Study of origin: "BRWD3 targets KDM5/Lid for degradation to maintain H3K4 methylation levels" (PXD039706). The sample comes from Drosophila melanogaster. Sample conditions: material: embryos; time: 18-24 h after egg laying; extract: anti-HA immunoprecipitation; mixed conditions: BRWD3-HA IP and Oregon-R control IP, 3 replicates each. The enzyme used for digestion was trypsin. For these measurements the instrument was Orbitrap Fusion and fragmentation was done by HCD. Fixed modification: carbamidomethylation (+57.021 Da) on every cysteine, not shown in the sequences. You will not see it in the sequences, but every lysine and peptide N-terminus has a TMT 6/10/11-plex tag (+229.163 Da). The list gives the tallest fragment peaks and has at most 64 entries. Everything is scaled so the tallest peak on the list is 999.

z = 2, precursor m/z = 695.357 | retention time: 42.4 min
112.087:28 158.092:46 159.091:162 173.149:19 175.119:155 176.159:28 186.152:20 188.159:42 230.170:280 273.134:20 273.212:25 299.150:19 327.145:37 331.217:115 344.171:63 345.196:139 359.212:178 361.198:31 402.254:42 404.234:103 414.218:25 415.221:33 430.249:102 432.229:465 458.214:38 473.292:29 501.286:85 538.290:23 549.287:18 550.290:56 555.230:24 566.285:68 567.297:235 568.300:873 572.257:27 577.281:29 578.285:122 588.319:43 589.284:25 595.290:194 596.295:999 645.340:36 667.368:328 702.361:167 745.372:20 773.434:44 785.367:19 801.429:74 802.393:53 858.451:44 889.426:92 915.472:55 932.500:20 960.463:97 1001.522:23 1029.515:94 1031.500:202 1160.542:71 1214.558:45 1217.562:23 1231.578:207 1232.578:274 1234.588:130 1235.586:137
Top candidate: EAASGGVGGNWR
Match confidence: 99%
PTMs: only the fixed ones
Monoisotopic mass: 1388.7000 Da
Matched intensity: 34%
Bond coverage: 11 of 11
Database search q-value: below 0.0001
From protein: Eukaryotic translation initiation factor 3 subunit A (eIF3a, Q9VN25)
Residues: 1093-1104
Residues the ladder does not order: none
Ion assignments: 175.12 y1, 361.20 y2, 589.28 y5, 745.37 y7, 802.39 y8, 889.43 y9, 960.46 y10, 1031.50 y11, 359.21 b1, 430.25 b2, 501.29 b3, 588.32 b4, 645.34 b5, 702.36 b6, 801.43 b7, 858.45 b8, 915.47 b9, 1029.52 b10, 158.09 y1-NH3, 344.17 y2-NH3, 458.21 y3-NH3, 572.26 y5-NH3, 785.37 y8-NH3, 331.22 a1, 402.25 a2, 473.29 a3, 773.43 a7, 1001.52 a10, 112.09 Imm-R-NH3, 159.09 Imm-W, 230.17 cleaved tag